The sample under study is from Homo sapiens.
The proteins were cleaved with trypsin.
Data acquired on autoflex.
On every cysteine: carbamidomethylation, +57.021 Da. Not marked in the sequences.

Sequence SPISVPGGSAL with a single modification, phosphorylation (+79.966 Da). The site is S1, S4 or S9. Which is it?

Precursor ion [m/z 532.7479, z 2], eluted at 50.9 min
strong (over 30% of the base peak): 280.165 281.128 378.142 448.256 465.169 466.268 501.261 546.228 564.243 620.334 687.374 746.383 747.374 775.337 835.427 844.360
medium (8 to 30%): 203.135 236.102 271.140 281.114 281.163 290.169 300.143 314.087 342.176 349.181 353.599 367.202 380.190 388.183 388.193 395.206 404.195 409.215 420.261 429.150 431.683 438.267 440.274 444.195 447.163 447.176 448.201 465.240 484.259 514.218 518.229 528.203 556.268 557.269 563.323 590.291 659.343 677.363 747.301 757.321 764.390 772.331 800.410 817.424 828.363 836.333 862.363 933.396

The modification is on S1: S[+79.9663]PISVPGGSAL. S1, not S4, is consistent with b3 at 378.142 and y8 at 687.374. b3 at 378.142, b4 at 465.169 and y6 at 501.261 will fit S1 but will not fit S9.

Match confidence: 98%
Labelled peaks: y2 = 203.135, b3-H3PO4 = 280.165, y3 = 290.169, b4-H3PO4 = 367.202, b3 = 378.142, b4-H2O = 447.163, b4 = 465.169, b5-H3PO4 = 466.268, y6 = 501.261, b5-H2O = 546.228, b6-H3PO4 = 563.323, b5 = 564.243, b7-H3PO4 = 620.334, b8-H3PO4 = 677.363, y8 = 687.374, b8-H2O = 757.321, b9-H3PO4 = 764.390, b8 = 775.337, b10-H3PO4 = 835.427, b9-H2O = 844.360, b9 = 862.363, b10 = 933.396